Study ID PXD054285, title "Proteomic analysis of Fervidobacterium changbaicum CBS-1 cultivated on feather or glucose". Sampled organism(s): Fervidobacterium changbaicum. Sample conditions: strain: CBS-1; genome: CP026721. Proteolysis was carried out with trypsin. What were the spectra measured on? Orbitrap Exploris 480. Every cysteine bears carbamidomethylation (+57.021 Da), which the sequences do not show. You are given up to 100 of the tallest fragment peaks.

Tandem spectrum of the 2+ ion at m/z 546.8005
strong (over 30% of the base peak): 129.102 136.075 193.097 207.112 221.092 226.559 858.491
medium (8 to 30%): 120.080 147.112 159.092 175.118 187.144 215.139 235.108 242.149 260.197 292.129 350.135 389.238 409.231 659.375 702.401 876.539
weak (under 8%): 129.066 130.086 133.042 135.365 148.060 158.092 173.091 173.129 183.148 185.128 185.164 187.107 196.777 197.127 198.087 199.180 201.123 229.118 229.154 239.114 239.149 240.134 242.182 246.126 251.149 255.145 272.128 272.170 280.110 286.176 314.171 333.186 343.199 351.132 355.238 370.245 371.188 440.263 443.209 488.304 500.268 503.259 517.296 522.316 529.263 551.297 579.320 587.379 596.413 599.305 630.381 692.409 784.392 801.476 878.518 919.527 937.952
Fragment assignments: 147.112 y(1) +K, 260.197 y(2) +I, 389.238 y(3) +E, 488.304 y(4) +V, 587.379 y(5) +V, 702.401 y(6) +D, 801.476 y(7) +V, 858.491 y(8) +G, 235.108 b(2) +AY, 292.129 b(3) +G, 129.102 y(1)-H2O, 130.086 y(1)-NH3, 207.112 a(2), 314.171 VDV internal, 136.075 Imm-Y
Possible identities:
- AYGVDVVEIK (confident)
Modifications: none
Elemental formula: C50H81N11O16
Calculated monoisotopic mass: 1091.5863 Da
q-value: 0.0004
Source protein: Alanine--glyoxylate aminotransferase family protein (CBS1_01050, A0ABX5QQ07)
Residues: 99-108
Neutral mass: 1091.586 Da
Residues the ladder does not order: A1-Y2